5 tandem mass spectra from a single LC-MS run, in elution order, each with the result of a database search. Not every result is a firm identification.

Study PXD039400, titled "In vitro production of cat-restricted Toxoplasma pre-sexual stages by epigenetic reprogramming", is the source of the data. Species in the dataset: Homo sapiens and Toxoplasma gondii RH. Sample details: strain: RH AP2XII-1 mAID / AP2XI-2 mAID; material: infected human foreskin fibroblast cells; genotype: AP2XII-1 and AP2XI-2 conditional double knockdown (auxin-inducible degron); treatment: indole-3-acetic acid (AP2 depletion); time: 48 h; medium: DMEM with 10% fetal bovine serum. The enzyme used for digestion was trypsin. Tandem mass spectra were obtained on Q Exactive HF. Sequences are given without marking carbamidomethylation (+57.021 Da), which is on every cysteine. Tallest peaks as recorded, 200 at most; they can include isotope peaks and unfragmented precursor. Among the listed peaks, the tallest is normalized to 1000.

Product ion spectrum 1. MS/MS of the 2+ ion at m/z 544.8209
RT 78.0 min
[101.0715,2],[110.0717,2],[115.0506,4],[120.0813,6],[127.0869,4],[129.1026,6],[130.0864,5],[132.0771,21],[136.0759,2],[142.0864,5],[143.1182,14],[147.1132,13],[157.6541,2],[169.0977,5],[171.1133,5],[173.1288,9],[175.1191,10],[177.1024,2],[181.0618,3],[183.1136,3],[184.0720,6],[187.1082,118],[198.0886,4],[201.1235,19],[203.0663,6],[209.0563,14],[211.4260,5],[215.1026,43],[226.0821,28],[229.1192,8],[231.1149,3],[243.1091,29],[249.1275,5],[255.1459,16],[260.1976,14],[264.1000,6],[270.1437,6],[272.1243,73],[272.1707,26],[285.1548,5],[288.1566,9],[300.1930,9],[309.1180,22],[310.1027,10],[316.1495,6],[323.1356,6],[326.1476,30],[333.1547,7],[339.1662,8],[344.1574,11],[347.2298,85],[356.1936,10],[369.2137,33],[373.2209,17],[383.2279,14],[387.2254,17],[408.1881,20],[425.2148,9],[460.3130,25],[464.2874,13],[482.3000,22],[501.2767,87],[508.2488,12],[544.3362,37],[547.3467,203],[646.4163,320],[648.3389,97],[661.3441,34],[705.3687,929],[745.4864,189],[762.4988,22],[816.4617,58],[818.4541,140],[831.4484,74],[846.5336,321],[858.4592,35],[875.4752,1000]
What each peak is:
m/z 147.1132: y1
m/z 260.1976: y2
m/z 347.2298: y3
m/z 460.3130: y4
m/z 547.3467: y5
m/z 646.4163: y6
m/z 745.4864: y7
m/z 846.5336: y8
m/z 243.1091: b2
m/z 344.1574: b3
m/z 129.1026: y1-H2O
m/z 130.0864: y1-NH3
m/z 226.0821: b2-NH3
m/z 326.1476: b3-H2O
m/z 425.2148: b4-H2O
m/z 270.1437: internal SIS-H2O
m/z 288.1566: internal SIS
m/z 300.1930: internal TVV
m/z 387.2254: internal TVVS
m/z 101.0715: immonium Q
Suggested sequence: NQTVVSISLK, high
Looks chimeric with: DVGLGFQTPR/2 at m/z 545.29, with y1 175.1191, b2 215.1026, b3 272.1243, y2 272.1707, y3 373.2209, y4 501.2767, y6 705.3687, y7 818.4541, y8 875.4752

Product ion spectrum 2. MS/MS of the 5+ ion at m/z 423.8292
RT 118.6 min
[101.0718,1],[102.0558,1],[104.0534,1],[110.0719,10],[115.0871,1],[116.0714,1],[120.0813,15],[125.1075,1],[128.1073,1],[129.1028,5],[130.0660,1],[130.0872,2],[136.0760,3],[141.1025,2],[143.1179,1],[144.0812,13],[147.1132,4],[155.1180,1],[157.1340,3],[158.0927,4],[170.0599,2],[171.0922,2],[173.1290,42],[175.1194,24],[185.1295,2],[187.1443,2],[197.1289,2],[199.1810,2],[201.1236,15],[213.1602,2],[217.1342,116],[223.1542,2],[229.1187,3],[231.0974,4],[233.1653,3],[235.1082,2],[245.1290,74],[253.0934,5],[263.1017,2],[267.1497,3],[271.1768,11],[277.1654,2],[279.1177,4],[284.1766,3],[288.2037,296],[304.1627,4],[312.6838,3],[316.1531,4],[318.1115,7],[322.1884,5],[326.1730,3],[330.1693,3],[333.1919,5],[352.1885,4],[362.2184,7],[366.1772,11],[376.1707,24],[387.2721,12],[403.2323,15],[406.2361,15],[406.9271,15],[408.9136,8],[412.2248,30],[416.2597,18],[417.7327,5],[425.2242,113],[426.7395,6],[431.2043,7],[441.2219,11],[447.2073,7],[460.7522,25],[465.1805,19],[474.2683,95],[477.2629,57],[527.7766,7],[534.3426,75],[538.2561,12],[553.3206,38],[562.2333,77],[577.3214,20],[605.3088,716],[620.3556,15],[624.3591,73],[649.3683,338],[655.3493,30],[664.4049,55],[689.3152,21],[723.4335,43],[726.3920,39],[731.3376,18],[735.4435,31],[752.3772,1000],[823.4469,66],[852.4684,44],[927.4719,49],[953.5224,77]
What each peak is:
m/z 175.1194: y1
m/z 304.1627: y2
m/z 441.2219: y3
m/z 655.3493: y5
m/z 726.3920: y6
m/z 823.4469: y7
m/z 412.2248: y7(2+)
m/z 460.7522: y8(2+)
m/z 253.0934: b2
m/z 366.1772: b3
m/z 731.3376: b6
m/z 158.0927: y1-NH3
m/z 927.4719: b8-H2O
m/z 102.0558: immonium E
m/z 110.0719: immonium H
Suggested sequence: DHIHLDLTHLPPATLHER, fairly high

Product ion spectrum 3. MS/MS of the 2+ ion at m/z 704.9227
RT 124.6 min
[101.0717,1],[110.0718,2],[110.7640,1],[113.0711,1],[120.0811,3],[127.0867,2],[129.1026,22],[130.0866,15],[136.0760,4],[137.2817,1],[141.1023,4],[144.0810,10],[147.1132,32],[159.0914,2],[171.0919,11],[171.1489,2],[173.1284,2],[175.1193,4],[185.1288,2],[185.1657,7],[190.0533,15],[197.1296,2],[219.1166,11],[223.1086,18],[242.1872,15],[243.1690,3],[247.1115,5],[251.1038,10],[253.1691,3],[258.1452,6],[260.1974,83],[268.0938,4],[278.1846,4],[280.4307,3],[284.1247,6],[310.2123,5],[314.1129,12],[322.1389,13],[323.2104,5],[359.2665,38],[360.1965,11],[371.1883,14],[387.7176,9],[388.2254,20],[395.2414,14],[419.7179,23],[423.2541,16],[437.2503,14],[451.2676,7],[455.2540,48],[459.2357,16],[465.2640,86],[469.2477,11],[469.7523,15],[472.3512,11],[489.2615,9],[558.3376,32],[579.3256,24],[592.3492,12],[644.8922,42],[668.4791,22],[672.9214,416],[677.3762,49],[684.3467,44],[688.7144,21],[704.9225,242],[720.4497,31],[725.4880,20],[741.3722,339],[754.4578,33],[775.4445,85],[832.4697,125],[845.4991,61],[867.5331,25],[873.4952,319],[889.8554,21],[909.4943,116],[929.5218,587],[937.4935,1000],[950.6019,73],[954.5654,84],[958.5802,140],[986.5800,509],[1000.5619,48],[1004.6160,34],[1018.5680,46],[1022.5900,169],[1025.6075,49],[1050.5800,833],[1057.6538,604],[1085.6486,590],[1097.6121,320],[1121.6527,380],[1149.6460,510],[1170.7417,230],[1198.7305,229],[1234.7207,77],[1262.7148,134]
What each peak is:
m/z 147.1132: y1
m/z 260.1974: y2
m/z 359.2665: y3
m/z 472.3512: y4
m/z 668.4791: y6
m/z 725.4880: y7
m/z 950.6019: y9
m/z 190.0533: b1
m/z 459.2357: b3
m/z 684.3467: b5
m/z 741.3722: b6
m/z 371.1883: b6(2+)
m/z 419.7179: b7(2+)
m/z 937.4935: b8
m/z 469.2477: b8(2+)
m/z 1050.5800: b9
m/z 1149.6460: b10
m/z 1262.7148: b11
m/z 129.1026: y1-H2O
m/z 130.0866: y1-NH3
m/z 242.1872: y2-H2O
m/z 243.1690: y2-NH3
m/z 395.2414: b3-CH4SO
m/z 677.3762: b6-CH4SO
m/z 873.4952: b8-CH4SO
m/z 986.5800: b9-CH4SO
m/z 1085.6486: b10-CH4SO
m/z 1198.7305: b11-CH4SO
m/z 909.4943: a8
m/z 1121.6527: a10
m/z 672.9214: p-CH4SO(2+)
m/z 704.9225: p(2+)
m/z 310.2123: internal PVL
m/z 592.3492: internal PQGPVL
m/z 101.0717: immonium Q
Suggested sequence: [Acetyl]-M[Oxidation]IRPQGPVLVLK, high

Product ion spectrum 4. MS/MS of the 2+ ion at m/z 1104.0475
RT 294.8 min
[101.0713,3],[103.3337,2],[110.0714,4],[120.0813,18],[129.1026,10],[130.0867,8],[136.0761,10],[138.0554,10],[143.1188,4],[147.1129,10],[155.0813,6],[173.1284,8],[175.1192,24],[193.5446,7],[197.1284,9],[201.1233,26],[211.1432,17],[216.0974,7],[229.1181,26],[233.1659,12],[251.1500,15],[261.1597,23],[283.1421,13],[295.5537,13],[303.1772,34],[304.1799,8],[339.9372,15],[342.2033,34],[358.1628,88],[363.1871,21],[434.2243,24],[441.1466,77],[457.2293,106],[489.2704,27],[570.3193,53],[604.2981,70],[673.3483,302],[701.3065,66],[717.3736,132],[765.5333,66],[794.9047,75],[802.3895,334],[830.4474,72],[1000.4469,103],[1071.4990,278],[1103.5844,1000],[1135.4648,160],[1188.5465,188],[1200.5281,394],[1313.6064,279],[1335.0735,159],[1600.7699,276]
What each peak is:
m/z 175.1192: y1
m/z 303.1772: y2
m/z 673.3483: y5
m/z 802.3895: y6
m/z 229.1181: b2
m/z 358.1628: b3
m/z 457.2293: b4
m/z 570.3193: b5
m/z 717.3736: b6
m/z 1000.4469: y8-CH4SO
m/z 1200.5281: y10-CH4SO
m/z 201.1233: a2
m/z 342.2033: internal IEV
m/z 489.2704: internal EVLF
m/z 101.0713: immonium Q
m/z 120.0813: immonium F
m/z 304.1799: y2 13C
Suggested sequence: DIEVLFLLEAM[Oxidation]DEPCIQR, high

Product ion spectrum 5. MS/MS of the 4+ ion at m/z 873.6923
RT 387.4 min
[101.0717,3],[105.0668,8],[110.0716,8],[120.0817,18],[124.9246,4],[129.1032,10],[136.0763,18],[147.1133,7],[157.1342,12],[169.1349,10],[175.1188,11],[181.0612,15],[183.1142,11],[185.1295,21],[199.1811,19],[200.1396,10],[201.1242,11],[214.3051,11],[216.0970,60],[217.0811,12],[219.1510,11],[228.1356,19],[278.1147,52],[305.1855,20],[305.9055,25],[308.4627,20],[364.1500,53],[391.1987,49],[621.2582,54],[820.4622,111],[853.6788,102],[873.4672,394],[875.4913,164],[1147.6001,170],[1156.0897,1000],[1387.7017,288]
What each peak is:
m/z 147.1133: y1
m/z 305.1855: y3
m/z 216.0970: b2
m/z 1156.0897: b21(2+)
m/z 129.1032: y1-H2O
m/z 200.1396: y2-H2O
m/z 201.1242: y2-NH3
m/z 217.0811: internal SE
m/z 228.1356: internal NL
m/z 278.1147: internal YN
m/z 364.1500: internal SEF
m/z 391.1987: internal YNL
m/z 101.0717: immonium Q
m/z 110.0716: immonium H
m/z 120.0817: immonium F
m/z 136.0763: immonium Y
Suggested sequence: SQYNLISEFVGSVVGHIHTLEKDNYENISAK, low